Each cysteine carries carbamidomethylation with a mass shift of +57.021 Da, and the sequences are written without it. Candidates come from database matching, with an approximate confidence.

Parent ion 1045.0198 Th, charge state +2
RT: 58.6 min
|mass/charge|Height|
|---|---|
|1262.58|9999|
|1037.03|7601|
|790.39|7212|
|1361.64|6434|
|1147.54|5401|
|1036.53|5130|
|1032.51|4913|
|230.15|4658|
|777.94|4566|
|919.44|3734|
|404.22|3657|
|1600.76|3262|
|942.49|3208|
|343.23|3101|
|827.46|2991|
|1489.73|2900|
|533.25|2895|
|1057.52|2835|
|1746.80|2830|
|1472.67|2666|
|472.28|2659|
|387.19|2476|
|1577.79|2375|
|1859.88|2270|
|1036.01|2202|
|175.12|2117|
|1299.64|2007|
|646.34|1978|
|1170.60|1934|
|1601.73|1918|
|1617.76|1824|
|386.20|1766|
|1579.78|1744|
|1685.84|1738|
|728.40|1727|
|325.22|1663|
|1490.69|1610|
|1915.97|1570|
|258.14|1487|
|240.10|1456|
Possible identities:
1) TKLEQQVDDLEGSLEQEK (confident, 99%)
Mods: none; Cleavages seen: 12 of 17; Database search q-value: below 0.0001; Observed mass: 2088.025 Da
Annotation: [(230.15, "b2"), (258.14, "y2-H2O"), (325.22, "b3-H2O"), (343.23, "b3"), (386.20, "y3-H2O"), (387.19, "y3-NH3"), (404.22, "y3"), (472.28, "b4"), (533.25, "y4"), (646.34, "y5"), (728.40, "b6"), (790.39, "y7"), (827.46, "b7"), (919.44, "y8"), (942.49, "b8"), (1032.51, "y9"), (1036.01, "parent-H2O++"), (1057.52, "b9"), (1147.54, "y10"), (1170.60, "b10"), (1262.58, "y11"), (1299.64, "b11"), (1361.64, "y12"), (1472.67, "y13-NH3"), (1600.76, "y14-NH3"), (1617.76, "y14"), (1685.84, "b15"), (1746.80, "y15"), (1859.88, "y16")]

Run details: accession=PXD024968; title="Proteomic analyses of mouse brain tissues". Species of origin: Mus musculus. The peptides result from digestion with trypsin. Peptides were fragmented with HCD and the spectra were recorded on Q Exactive HF.